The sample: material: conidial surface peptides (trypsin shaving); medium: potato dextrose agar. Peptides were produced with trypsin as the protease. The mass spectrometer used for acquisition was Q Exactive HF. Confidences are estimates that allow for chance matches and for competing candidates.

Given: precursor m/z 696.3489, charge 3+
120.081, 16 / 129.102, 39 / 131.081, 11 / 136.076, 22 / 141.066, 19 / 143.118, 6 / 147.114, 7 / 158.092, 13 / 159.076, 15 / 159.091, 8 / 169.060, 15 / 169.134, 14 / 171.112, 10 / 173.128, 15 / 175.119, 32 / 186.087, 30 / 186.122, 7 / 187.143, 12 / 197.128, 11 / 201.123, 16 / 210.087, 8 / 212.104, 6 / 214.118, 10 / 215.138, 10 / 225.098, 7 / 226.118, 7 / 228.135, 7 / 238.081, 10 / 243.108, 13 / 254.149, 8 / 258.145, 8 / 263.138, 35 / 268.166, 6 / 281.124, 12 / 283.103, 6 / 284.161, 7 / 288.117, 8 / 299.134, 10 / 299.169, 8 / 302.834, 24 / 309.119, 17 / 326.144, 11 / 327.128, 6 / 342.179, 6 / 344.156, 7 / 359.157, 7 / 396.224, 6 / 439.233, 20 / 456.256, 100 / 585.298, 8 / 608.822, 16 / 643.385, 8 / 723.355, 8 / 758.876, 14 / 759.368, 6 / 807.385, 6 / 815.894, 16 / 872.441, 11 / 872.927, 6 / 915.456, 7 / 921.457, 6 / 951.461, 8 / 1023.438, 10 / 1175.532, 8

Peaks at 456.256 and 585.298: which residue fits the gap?
The residue mass of glutamate (E) is 129.043, which matches the gap of 129.042.

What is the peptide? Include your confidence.
ANGTLNANDNITRFEPPSR
Confidence in the match: 0.99

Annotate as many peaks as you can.
m/z 120.08: Imm-F
m/z 131.08: int(GT-CO)
m/z 141.07: int(GT-H2O)
m/z 158.09: a2
m/z 159.08: int(GT)
m/z 169.06: b2-NH3
m/z 175.12: y1
m/z 186.09: b2
m/z 187.14: int(TL-CO)
m/z 197.13: int(TL-H2O)
m/z 215.14: int(TL)
m/z 225.10: b3-H2O
m/z 228.14: int(LN)
m/z 243.11: b3
m/z 299.17: int(LNA)
m/z 326.14: b4-H2O
m/z 327.13: b4-NH3
m/z 342.18: y3-NH3
m/z 344.16: b4
m/z 439.23: b5-H2O
m/z 456.26: y4
m/z 585.30: y5
m/z 608.82: y10++
m/z 723.36: y12++
m/z 758.88: y13++
m/z 807.39: b15-H2O++
m/z 815.89: y14++
m/z 872.44: y15++

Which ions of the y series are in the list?
y1, y4, y5, y10, y12, y13, y14 and y15.

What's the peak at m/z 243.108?
At m/z 243.108 the ion is b3, which denotes the first 3 residues (ANG), charge 1+.

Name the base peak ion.
Assignment for m/z 456.256: y4, i.e. the last 4 residues (PPSR), charge 1+.